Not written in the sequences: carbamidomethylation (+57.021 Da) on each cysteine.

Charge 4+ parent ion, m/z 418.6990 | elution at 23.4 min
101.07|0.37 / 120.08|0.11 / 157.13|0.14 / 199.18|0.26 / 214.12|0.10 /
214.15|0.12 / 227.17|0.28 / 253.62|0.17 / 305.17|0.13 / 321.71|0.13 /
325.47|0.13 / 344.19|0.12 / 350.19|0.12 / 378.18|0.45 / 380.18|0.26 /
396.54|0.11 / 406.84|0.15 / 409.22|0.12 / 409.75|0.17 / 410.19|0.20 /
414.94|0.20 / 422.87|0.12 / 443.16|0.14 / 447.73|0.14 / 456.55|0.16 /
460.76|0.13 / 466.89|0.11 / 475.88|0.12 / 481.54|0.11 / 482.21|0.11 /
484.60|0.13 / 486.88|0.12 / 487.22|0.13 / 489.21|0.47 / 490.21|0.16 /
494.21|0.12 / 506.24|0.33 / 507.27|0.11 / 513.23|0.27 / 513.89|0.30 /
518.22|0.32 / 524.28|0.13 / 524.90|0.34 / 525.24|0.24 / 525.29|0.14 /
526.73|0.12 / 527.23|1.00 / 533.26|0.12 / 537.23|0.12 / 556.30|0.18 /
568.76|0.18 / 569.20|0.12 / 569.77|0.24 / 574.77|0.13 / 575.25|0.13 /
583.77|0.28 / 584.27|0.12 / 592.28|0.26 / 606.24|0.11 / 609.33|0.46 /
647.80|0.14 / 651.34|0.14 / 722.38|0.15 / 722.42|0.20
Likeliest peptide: no peptide assigned

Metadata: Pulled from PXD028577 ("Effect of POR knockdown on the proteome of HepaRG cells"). The origin of the sample is Homo sapiens. Proteomic effects of CRISPR/Cas9-mediated POR knockdown in the human hepatic cell line HepaRG were studied. Two independent POR knockdown lines were compared with a vector control line using label-free LC-MS/MS, with three biological replicates each. Conditions of this sample: strain: HepaRG; material: differentiated HepaRG cells. Cleavage enzyme: trypsin. Instrument of acquisition: 6550 iFunnel Q-TOF LC/MS.